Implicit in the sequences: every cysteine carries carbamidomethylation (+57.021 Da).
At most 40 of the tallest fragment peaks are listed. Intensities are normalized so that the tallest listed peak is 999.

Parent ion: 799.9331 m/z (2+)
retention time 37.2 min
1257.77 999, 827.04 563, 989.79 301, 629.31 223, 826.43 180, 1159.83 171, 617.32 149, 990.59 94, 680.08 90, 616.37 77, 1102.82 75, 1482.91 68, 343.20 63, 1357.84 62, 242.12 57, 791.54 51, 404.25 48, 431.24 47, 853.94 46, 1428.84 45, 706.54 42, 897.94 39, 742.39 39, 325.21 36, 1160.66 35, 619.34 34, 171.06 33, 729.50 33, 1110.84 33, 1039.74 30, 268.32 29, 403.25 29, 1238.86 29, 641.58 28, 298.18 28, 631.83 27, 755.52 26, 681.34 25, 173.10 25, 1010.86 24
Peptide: VAATPGLYPLPDWAK
Probability: 99%
Error: +0.8 ppm | Bond coverage: 10 of 14 | Residues whose order the peaks leave open: V1-A2, P11-D12, W13-K15
Labelled peaks:
171.06  b2
242.12  b3
325.21  b4-H2O
343.20  b4
404.25  y3
616.37  y5
629.31  y11 2+
729.50  y6
755.52  b8-H2O
826.43  y7
989.79  y8
990.59  y8 M+1
1102.82  y9
1159.83  y10
1160.66  y10 M+1
1238.86  y11-H2O
1357.84  y12
1428.84  y13
1482.91  y14-NH3

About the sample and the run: Cell pellet bead-beaten in RIPA buffer; proteins separated on 3-8% Tris-acetate gel, silver-stained, sliced by size range, reduced, alkylated, trypsin-digested in gel; nanoLC-MS/MS on Orbitrap Fusion Lumos. Conditions of this sample: run type: fraction series; organism: Candidatus Nanohaloarchaeum antarcticus with Halorubrum lacusprofundi (enrichment co-culture); material: cells (whole cell protein extract); extract: SDS-PAGE gel slice, in-gel trypsin digest; fraction: gel slice 52-95 kDa. Proteins were cut into peptides with trypsin. Acquired on Orbitrap Fusion Lumos. Expect fragment mass errors of up to 0.5 m/z.